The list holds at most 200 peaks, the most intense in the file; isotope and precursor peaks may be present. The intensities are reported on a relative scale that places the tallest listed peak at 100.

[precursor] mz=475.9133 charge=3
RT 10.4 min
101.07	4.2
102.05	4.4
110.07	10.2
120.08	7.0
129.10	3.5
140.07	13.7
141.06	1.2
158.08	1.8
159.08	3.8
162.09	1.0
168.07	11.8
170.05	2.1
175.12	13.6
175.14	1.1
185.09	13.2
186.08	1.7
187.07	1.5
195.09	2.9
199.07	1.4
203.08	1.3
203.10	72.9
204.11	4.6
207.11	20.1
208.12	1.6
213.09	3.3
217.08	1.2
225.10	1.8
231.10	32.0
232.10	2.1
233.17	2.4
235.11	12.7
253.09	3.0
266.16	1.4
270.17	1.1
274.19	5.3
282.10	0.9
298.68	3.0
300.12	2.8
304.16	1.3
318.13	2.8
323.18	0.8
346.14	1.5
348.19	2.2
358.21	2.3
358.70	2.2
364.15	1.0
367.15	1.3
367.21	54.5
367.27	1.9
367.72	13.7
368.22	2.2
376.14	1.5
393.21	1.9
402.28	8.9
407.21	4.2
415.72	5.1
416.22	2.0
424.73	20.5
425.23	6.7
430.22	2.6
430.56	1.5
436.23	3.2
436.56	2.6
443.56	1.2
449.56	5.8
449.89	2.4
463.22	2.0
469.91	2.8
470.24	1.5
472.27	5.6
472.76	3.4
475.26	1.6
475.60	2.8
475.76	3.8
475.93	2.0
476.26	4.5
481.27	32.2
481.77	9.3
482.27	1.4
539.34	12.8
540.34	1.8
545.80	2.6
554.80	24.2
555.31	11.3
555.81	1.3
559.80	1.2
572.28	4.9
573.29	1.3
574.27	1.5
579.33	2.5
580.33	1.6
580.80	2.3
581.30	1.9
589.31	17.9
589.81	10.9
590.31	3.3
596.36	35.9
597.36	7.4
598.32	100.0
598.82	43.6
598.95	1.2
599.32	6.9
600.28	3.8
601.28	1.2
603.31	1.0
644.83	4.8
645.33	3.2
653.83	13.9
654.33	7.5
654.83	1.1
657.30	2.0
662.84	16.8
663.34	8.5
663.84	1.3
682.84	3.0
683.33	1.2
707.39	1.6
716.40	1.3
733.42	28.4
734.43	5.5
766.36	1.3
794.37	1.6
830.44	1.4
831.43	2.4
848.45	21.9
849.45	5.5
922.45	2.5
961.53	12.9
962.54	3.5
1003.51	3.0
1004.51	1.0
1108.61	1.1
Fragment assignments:
175.12,y1 +R
274.19,y2 +V
402.28,y3 +K
539.34,y4 +H
270.17,y4++
596.36,y5 +G
298.68,y5++
733.42,y6 +H
367.21,y6++
848.45,y7 +D
424.73,y7++
961.53,y8 +L
481.27,y8++
1108.61,y9 +F
554.80,y9++
598.32,y10++ +S
662.84,y11++ +E
231.10,b2 +TE
318.13,b3 +S
579.33,y5-NH3
358.70,y6-NH3++
830.44,y7-H2O
831.43,y7-NH3
415.72,y7-H2O++
416.22,y7-NH3++
472.27,y8-H2O++
545.80,y9-H2O++
589.31,y10-H2O++
653.83,y11-H2O++
213.09,b2-H2O
300.12,b3-H2O
203.10,a2
469.91,prec-H2O+++
195.09,internal HG
199.07,internal ES-H2O
207.11,internal SF-CO
217.08,internal ES
225.10,internal DH-CO
235.11,internal SF
253.09,internal DH
266.16,internal HK
348.19,internal SFL
463.22,internal SFLD
102.05,E immonium
110.07,H immonium
120.08,F immonium
204.11,a2 isotope
208.12,internal SF-CO isotope
232.10,b2 isotope
367.72,y6++ isotope
368.22,y6++ 2nd isotope
425.23,y7++ isotope
470.24,prec-H2O+++ isotope
481.77,y8++ isotope
482.27,y8++ 2nd isotope
540.34,y4 isotope
555.31,y9++ isotope
555.81,y9++ 2nd isotope
589.81,y10-H2O++ isotope
590.31,y10-H2O++ 2nd isotope
597.36,y5 isotope
598.82,y10++ isotope
599.32,y10++ 2nd isotope
654.33,y11-H2O++ isotope
654.83,y11-H2O++ 2nd isotope
663.34,y11++ isotope
663.84,y11++ 2nd isotope
734.43,y6 isotope
849.45,y7 isotope
962.54,y8 isotope
Putative peptide: TESFLDHGHKVR
Estimated confidence: very high, 99%
Error: +1.4 ppm | Intensity explained: 83% | Bonds covered: 11 of 11 | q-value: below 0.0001 | Stretches of unproven order: none

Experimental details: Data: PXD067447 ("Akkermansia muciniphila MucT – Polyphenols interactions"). Origin (species): Akkermansia muciniphila ATCC BAA-835. Sample details: strain: MucT (ATCC BAA-835); material: cells; medium: basal medium; treatment: vehicle control; time: 12 h. The proteins had been digested by trypsin. For these measurements the instrument was Orbitrap Exploris 480 and fragmentation was done by HCD.